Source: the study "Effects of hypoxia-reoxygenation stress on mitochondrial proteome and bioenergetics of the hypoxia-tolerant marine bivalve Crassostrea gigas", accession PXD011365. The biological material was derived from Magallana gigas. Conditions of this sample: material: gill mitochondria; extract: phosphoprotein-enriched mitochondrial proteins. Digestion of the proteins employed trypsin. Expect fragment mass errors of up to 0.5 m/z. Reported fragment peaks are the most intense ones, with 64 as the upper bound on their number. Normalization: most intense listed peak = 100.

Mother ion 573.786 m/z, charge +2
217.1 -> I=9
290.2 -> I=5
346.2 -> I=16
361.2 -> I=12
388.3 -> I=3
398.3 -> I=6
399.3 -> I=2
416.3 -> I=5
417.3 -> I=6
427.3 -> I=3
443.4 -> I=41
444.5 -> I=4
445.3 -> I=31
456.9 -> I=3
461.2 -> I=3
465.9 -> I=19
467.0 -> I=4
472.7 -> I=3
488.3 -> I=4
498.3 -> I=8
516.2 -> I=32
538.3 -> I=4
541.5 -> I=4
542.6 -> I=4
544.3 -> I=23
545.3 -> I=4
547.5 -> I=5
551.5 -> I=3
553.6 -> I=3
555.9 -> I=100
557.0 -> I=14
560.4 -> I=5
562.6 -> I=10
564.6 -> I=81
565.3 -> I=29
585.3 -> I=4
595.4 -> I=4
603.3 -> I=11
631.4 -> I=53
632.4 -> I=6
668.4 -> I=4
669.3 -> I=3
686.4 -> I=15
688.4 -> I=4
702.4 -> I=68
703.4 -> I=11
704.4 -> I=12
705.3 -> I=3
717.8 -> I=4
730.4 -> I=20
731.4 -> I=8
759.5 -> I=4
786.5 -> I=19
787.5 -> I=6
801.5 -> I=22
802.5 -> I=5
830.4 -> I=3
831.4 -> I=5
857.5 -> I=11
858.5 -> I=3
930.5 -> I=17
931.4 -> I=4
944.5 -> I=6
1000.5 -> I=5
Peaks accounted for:
y4+: 443.4
y5+: 544.3
y6+: 631.4
y7+: 702.4
y9+: 930.5
y9++: 465.9
b2+: 217.1
b4+: 445.3
b5+: 516.2
b6+: 603.3
b7+: 704.4
b10+: 1000.5
b4-H2O+: 427.3
b5-H2O+: 498.3
b6-H2O+: 585.3
b7-H2O+: 686.4
a4+: 417.3
y3+ or b3+: 346.2
y8+ or b8+: 801.5
parent-H2O++: 564.6
y4+ iso1: 444.5
y5+ iso1: 545.3
y6+ iso1: 632.4
y7+ iso1: 703.4
b7+ iso1: 705.3
y9+ iso1: 931.4
Ranked matches:
- SEEVASTPQAK, firm
Molecular formula: C47H79N13O20 | Share of listed intensity explained: 60% | Observed mass: 1145.557 Da | Residues the ladder does not order: S1-E2, E3-V4, P8-A10